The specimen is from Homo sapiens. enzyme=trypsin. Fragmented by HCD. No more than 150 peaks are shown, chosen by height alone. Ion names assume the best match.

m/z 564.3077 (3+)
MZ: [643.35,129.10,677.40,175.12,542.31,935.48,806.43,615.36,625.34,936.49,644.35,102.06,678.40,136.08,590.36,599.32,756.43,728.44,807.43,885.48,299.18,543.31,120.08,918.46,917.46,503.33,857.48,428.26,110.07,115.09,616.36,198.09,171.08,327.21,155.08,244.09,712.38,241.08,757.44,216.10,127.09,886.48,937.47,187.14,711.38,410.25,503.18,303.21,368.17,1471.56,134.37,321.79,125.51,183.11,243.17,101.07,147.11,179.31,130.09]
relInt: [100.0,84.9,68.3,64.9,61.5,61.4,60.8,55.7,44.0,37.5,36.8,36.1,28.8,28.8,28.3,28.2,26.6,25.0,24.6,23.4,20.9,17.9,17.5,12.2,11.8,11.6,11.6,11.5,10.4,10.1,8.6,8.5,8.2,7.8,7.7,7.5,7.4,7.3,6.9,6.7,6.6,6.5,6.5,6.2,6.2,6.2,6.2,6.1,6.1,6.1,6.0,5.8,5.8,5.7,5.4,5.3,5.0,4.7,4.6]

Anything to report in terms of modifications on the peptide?
None to report.

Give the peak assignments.
175.12 -> y1+; 303.21 -> y2+; 503.33 -> y4+; 590.36 -> y5+; 677.40 -> y6+; 806.43 -> y7+; 935.48 -> y8+; 327.21 -> b3+; 428.26 -> b4+; 542.31 -> b5+; 643.35 -> b6+; 756.43 -> b7+; 885.48 -> b8+; 917.46 -> y8-H2O+; 918.46 -> y8-NH3+; 410.25 -> b4-H2O+; 625.34 -> b6-H2O+; 615.36 -> a6+; 728.44 -> a7+; 857.48 -> a8+; 198.09 -> internal-TN-H2O; 216.10 -> internal-TN; 102.06 -> E immonium; 543.31 -> b5+ isotope; 644.35 -> b6+ isotope; 678.40 -> y6+ isotope; 757.44 -> b7+ isotope; 807.43 -> y7+ isotope; 886.48 -> b8+ isotope; 936.49 -> y8+ isotope

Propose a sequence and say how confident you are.
RGITNTLEESSSLKR
Assignment confidence: confident
Close rivals: none close

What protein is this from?
DNA excision repair protein ERCC-5 (ERCC5, P28715), residues 1058 to 1072.

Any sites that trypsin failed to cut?
2 (after R1 and K14).

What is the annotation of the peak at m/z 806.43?
The ion y7+ gives the peak at m/z 806.43; it corresponds to the last 7 residues (ESSSLKR), charge 1+.